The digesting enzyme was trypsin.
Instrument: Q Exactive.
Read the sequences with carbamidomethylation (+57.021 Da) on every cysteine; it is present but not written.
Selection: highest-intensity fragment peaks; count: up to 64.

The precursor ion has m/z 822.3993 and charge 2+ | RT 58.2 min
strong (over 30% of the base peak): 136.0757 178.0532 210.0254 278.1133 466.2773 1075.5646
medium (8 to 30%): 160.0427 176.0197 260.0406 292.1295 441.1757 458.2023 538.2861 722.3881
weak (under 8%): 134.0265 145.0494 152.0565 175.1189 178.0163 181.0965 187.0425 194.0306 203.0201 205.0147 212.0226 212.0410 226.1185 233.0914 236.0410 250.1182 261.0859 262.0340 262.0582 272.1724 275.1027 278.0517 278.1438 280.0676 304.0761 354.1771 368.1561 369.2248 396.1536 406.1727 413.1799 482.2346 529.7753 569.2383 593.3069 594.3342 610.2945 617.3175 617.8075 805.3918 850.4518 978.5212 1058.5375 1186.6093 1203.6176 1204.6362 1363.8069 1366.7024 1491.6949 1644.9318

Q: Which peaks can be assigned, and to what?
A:
1075.5646: y9
278.1133: b2
466.2773: y4
136.0757: Y immonium
538.2861: y9 2+
441.1757: b3
292.1295: internal-YQ
722.3881: y6
369.2248: y3
850.4518: y7
610.2945: internal-PQQQQ
250.1182: a2
1203.6176: y10
1366.7024: y11
406.1727: internal-NYQ
569.2383: b4
594.3342: y5
261.0859: b2-NH3
226.1185: internal-QP
354.1771: internal-QPQ
272.1724: y2
1058.5375: y9-NH3
175.1189: y1
482.2346: internal-QPQQ
1186.6093: y10-NH3
413.1799: a3
978.5212: y8
529.7753: y9-NH3 2+

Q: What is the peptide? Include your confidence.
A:
* YNYQPQQQQPPPR (confidence 99%)

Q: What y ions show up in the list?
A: y1, y2, y3, y4, y5, y6, y7, y8, y9, y10 and y11.

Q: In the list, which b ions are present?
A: b2, b3 and b4.

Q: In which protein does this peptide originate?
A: Nucleolar protein 3-like (LOC104235692, A0A1U7X6S7, Nicotiana sylvestris), residues 148 to 160; number of other genes with the same peptide: 2.